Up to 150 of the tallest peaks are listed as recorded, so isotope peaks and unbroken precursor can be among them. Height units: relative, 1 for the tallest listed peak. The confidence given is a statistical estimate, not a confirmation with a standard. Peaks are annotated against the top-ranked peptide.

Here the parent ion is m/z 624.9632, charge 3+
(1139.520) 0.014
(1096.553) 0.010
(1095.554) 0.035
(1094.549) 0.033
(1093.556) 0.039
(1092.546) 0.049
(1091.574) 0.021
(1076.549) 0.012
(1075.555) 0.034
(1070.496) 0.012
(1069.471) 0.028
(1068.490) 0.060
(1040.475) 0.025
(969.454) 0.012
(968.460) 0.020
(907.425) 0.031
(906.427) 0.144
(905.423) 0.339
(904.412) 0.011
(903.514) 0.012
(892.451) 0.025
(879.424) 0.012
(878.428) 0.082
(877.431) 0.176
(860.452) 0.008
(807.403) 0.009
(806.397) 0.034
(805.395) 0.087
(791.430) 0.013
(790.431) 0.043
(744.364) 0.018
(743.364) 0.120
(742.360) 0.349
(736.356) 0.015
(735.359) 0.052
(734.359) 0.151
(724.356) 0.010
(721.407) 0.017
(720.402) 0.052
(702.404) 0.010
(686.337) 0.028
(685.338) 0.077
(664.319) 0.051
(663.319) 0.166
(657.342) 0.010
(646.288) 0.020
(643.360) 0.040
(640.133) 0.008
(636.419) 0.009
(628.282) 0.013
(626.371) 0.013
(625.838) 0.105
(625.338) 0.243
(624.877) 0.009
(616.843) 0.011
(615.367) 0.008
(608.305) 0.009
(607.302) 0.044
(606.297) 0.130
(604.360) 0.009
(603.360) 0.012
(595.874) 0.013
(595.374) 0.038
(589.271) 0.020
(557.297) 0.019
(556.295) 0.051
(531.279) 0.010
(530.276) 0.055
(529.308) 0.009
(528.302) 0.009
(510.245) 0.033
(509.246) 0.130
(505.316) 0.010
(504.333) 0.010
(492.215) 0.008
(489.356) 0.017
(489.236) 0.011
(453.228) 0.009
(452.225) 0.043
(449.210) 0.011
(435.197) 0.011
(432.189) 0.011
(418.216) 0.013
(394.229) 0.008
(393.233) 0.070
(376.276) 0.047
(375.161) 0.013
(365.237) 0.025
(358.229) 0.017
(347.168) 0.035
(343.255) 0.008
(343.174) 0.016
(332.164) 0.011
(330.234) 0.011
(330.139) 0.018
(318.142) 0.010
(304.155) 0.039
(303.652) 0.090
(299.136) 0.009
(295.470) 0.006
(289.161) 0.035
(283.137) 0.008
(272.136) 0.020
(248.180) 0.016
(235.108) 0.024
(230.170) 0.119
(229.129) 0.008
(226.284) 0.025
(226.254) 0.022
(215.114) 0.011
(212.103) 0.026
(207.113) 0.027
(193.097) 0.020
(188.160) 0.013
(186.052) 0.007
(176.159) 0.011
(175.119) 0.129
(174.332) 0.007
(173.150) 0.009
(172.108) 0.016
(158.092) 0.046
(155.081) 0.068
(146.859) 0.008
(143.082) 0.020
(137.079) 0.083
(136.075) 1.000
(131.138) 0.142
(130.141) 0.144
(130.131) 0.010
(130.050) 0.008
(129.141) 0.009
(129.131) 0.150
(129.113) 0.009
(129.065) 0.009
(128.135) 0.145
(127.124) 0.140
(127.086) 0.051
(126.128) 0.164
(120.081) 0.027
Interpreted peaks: 126.128 reporter ion; 127.086 internal GP-CO; 127.124 reporter ion; 128.135 reporter ion; 129.065 internal AG; 129.113 Imm-R; 129.131 reporter ion; 129.141 reporter ion; 130.131 reporter ion; 130.141 reporter ion; 131.138 reporter ion; 136.075 Imm-Y; 137.079 Imm-Y isotope; 143.082 internal AA; 155.081 internal GP; 158.092 y1-NH3; 175.119 y1; 207.113 internal YA-CO; 212.103 internal GPG; 215.114 y2-NH3; 230.170 tag ion; 235.108 internal YA; 272.136 y3-NH3; 283.137 internal AGPG; 289.161 y3; 303.652 y6^2; 304.155 y6^2 isotope; 318.142 internal PGY; 332.164 y7^2; 365.237 a1; 393.233 b1; 432.189 internal PGYGG; 435.197 y4-NH3; 452.225 y4; 453.228 y4 isotope; 492.215 y5-NH3; 509.246 y5; 510.245 y5 isotope; 528.302 a2; 556.295 b2; 557.297 b2 isotope; 589.271 y6-NH3; 606.297 y6; 607.302 y6 isotope; 608.305 y6 2nd isotope; 646.288 y7-NH3; 657.342 a3; 663.319 y7; 664.319 y7 isotope; 685.338 b3; 686.337 b3 isotope; 724.356 b4-H2O; 734.359 y8; 735.359 y8 isotope; 736.356 y8 2nd isotope; 742.360 b4; 743.364 b4 isotope; 744.364 b4 2nd isotope; 805.395 y9; 806.397 y9 isotope; 807.403 y9 2nd isotope; 877.431 a5; 878.428 a5 isotope; 879.424 a5 2nd isotope; 905.423 b5; 906.427 b5 isotope; 907.425 b5 2nd isotope; 968.460 y10; 1068.490 b6; 1139.520 b7
ID: (+229.16)-YYEGYYAAGPGYGGR [99%]
Calculated monoisotopic mass: 1871.8682 Da
Mass error: -0.2 ppm
Protein: Lipoma-preferred partner (LPP, Q93052)
Observed mass: 1871.868 Da

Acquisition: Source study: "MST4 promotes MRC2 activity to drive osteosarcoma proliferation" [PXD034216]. organism=Homo sapiens. Experimental condition: strain: SaOS-2; material: osteosarcoma cells; tmt mix: MST4 overexpression and empty vector control, three replicates each. Enzymatic digestion was performed using trypsin. MS instrument: Orbitrap Fusion | fragmentation: HCD.